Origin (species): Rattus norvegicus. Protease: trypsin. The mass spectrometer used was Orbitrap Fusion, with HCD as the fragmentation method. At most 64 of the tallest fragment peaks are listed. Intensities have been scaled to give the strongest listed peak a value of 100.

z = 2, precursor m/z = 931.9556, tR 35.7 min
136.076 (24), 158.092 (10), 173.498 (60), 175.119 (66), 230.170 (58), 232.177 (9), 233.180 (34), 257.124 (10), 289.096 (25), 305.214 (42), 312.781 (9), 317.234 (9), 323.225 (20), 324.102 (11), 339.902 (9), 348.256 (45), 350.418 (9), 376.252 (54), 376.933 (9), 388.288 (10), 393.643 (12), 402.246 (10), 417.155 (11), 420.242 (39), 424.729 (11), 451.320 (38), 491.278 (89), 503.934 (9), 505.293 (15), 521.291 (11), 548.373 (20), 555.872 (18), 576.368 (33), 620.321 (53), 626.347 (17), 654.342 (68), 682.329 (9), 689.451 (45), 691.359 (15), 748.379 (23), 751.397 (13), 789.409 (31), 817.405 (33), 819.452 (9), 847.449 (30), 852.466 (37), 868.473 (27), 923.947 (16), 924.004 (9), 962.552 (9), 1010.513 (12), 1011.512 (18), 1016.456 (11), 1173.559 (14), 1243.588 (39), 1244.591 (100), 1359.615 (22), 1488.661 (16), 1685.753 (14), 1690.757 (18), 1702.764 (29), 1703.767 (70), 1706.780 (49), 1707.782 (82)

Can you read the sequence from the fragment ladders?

The precursor ion (m/z 931.9556, charge 2+) has a neutral mass of 1861.897 Da.

y ladder (C-terminus first), start = water + proton (19.018):
y1 175.119: +156.101 = R
y3 402.246: +227.127 = perhaps A + R, or L/I + N, or Q + V (order unknown)
y? 1016.456: +614.210 = a gap that this step does not resolve
y? 1243.588: +227.132 = perhaps A + R, or L/I + N, or Q + V (order unknown)
From the final y ion to the whole peptide (MH+): 619.32 = perhaps E + W, after taking off the terminal +304.21 (order unknown)

b series | from N-terminus | start H+ (1.007):
b1 376.252: +375.245 = A with the terminal +304.21
b2 505.293: +129.041 = E
b3 620.321: +115.028 = D
b4 691.359: +71.038 = A
b5 748.379: +57.020 = G
b6 847.449: +99.070 = V
b7 1010.513: +163.064 = Y

Given the precursor mass, the b ion at 1010.513 and the y ion at 402.246 break bonds that are 451.15 apart: a gap that this step does not resolve

That gives (tmtpro)-AEDAGVY(451.15 Da)(227.127 Da)R; these steps do not settle the rest.

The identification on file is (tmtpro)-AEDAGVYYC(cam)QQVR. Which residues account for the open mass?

451.15 = YC(cam)Q (calculated 451.153)
227.127 = QV (calculated 227.127)
Its calculated mass is 1861.895 Da, and the precursor gives 1861.897.

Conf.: confident
Identified fragments: 175.12 (y1) | 376.25 (b1) | 620.32 (b3) | 348.26 (a1) | 305.21 (tag ion) | 1243.59 (y10) | 847.45 (b6) | 136.08 (Imm-Y) | 748.38 (b5) | 505.29 (b2) | 691.36 (b4) | 1010.51 (b7) | 1016.46 (y7) | 417.16 (internal C(cam)QQ) | 158.09 (y1-NH3) | 402.25 (y3) | 819.45 (a6)